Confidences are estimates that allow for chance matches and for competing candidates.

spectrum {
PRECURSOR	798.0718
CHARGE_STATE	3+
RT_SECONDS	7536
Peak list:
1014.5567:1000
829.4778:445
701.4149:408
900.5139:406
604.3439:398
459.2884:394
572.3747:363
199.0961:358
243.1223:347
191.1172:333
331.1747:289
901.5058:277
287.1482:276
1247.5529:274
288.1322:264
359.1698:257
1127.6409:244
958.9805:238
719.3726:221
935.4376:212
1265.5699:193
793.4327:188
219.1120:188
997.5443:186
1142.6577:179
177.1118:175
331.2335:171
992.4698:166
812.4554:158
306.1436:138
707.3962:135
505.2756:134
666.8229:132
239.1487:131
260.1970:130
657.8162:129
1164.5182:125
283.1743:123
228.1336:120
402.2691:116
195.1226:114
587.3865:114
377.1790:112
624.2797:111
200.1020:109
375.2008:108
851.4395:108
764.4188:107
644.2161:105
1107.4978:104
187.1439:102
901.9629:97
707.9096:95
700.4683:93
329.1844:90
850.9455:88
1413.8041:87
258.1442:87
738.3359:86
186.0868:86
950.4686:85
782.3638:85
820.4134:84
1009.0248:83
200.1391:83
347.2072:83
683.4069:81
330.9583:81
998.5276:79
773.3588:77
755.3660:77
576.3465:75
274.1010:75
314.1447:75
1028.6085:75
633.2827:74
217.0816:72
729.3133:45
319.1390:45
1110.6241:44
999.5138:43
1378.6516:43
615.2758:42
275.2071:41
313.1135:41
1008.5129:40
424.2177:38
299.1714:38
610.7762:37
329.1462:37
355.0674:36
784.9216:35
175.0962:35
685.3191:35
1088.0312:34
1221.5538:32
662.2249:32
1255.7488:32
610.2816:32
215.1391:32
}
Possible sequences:
1. KAFSAVDTDGN[Deamidated]GTINAQELGAALK - very high, 99%
Modified residues: deamidation on N11
Elemental formula: C102H166N28O38
Mass error: +0.7 ppm
Bond coverage: 20 of 23
Explained peaks:
| m/z | ion |
|---|---|
| 260.20 | y2+ |
| 331.23 | y3+ |
| 402.27 | y4+ |
| 459.29 | y5+ |
| 572.37 | y6+ |
| 701.41 | y7+ |
| 829.48 | y8+ |
| 900.51 | y9+ |
| 1014.56 | y10+ |
| 1127.64 | y11+ |
| 200.14 | b2+ |
| 347.21 | b3+ |
| 505.28 | b5+ |
| 604.34 | b6+ |
| 719.37 | b7+ |
| 820.41 | b8+ |
| 935.44 | b9+ |
| 992.47 | b10+ |
| 1107.50 | b11+ |
| 1164.52 | b12+ |
| 1265.57 | b13+ |
| 633.28 | b13++ |
| 1378.65 | b14+ |
| 782.36 | b16++ |
| 683.41 | y7-H2O+ |
| 812.46 | y8-NH3+ |
| 997.54 | y10-NH3+ |
| 1110.62 | y11-NH3+ |
| 1088.03 | y22-H2O++ |
| 1247.55 | b13-H2O+ |
| 624.28 | b13-H2O++ |
| 738.34 | b15-NH3++ |
| 773.36 | b16-H2O++ |
| 576.35 | a6+ |
| 186.09 | int. NA |
| 187.14 | int. TI-CO |
| 191.12 | int. AF-CO |
| 200.10 | int. AQ |
| 215.14 | int. TI |
| 217.08 | int. DT |
| 219.11 | int. AF |
| 228.13 | int. IN |
| 258.14 | int. SAV |
| 274.10 | int. TDG |
| 288.13 | int. AFS-H2O |
| 299.17 | int. INA |
| 306.14 | int. AFS |
| 314.14 | int. NAQ |
| 329.15 | int. AQE |
| 329.18 | int. TIN |
| 377.18 | int. AFSA |

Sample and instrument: The digest was prepared with trypsin. The instrument was Q Exactive, and the fragmentation method was HCD.